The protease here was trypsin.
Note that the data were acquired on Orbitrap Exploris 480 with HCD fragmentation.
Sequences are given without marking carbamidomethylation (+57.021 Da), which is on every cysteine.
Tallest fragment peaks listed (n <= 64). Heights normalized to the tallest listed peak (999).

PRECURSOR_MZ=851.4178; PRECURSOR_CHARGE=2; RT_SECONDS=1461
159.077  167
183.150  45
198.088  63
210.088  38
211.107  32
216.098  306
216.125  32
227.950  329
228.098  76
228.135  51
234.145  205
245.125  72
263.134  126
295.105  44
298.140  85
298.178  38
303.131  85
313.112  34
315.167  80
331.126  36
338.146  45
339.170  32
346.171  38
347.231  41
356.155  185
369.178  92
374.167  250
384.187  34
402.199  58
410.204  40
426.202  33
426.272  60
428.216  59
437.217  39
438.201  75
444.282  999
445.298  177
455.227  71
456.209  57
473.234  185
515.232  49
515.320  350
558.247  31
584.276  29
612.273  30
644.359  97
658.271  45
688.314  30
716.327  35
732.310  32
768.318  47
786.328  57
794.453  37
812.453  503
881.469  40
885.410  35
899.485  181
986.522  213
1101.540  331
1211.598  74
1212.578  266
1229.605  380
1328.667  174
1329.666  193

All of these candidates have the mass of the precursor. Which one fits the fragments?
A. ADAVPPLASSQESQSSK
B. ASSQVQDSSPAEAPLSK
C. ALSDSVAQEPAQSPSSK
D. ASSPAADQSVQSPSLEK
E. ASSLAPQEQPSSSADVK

Final answer: B, ASSQVQDSSPAEAPLSK. Tally of matched b and y ions: 1 for A, 15 for B, 1 for C, 1 for D and 1 for E.

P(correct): 99%
Annotated peaks: 159.077 = b2; 198.088 = internal-SQ-H2O; 216.098 = internal-SQ; 228.098 = b3-H2O; 228.135 = internal-QV; 234.145 = y2; 298.140 = internal-PAE; 298.178 = internal-PLS; 303.131 = internal-SSQ; 315.167 = internal-SQV; 331.126 = internal-QDS; 346.171 = a4; 347.231 = y3; 356.155 = b4-H2O; 369.178 = internal-PAEA; 374.167 = b4; 402.199 = internal-SSQV; 426.272 = y4-H2O; 444.282 = y4; 455.227 = b5-H2O; 456.209 = b5-NH3; 473.234 = b5; 515.320 = y5; 584.276 = b6-NH3; 644.359 = y6; 716.327 = b7; 786.328 = b8-NH3; 794.453 = y8-H2O; 812.453 = y8; 881.469 = y9-H2O; 899.485 = y9; 986.522 = y10; 1101.540 = y11; 1211.598 = y12-H2O; 1212.578 = y12-NH3; 1229.605 = y12; 1328.667 = y13; 1329.666 = y13 iso1